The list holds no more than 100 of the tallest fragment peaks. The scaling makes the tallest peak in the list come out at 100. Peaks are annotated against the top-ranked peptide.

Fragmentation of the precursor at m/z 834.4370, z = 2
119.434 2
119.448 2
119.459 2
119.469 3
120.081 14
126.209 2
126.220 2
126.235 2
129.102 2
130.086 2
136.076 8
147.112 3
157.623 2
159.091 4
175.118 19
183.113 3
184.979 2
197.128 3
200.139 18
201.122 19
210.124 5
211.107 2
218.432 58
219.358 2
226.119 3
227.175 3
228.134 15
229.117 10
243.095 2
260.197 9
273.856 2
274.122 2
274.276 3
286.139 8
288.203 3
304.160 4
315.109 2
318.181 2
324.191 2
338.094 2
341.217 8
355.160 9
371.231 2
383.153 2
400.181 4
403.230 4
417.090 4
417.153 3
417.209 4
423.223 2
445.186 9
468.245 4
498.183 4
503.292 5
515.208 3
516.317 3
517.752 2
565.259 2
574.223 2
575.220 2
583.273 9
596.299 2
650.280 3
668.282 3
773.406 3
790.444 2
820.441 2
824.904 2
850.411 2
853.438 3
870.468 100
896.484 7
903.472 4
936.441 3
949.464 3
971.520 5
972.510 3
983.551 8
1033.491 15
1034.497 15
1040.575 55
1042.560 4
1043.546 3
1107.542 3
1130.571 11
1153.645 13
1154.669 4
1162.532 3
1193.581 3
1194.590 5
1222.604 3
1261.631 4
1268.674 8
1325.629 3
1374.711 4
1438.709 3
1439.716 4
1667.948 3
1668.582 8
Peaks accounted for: {"y7": 870.468, "y9": 1040.575, "a2": 201.122, "y1": 175.118, "y10": 1153.645, "b2": 229.117, "int(PQE)": 355.160, "y8": 983.551, "b3": 286.139, "y11": 1268.674, "y2": 304.160, "b4": 400.181, "int(LPQE)": 468.245, "y3": 403.230, "b5-NH3": 498.183, "y4": 516.317, "int(PQ)": 226.119, "b5": 515.208, "b7-NH3": 668.282, "y6": 773.406, "y7-NH3": 853.438, "b4-NH3": 383.153, "b2-H2O": 211.107}
Possible sequences: {"DLGNDLGLPQELVER": "99%"}
Bonds covered: 12 of 14 | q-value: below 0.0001 | Species: Drosophila melanogaster | Neutral mass: 1666.859 Da | Order taken from the database: D1-L2, Q10-E11

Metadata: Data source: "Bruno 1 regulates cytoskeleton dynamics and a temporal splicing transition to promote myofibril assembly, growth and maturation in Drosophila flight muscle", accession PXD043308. The sample was obtained from Drosophila melanogaster. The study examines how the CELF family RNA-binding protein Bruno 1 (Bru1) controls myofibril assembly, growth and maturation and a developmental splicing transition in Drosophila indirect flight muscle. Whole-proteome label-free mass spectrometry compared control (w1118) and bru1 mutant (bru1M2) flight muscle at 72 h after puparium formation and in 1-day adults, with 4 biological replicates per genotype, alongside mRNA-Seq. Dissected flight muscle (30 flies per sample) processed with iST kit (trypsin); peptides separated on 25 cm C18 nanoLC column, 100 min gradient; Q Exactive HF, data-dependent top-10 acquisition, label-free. Sample details: material: flight muscle. The protease here was trypsin. The peptide ions were fragmented by HCD; the mass spectrometer was Q Exactive HF.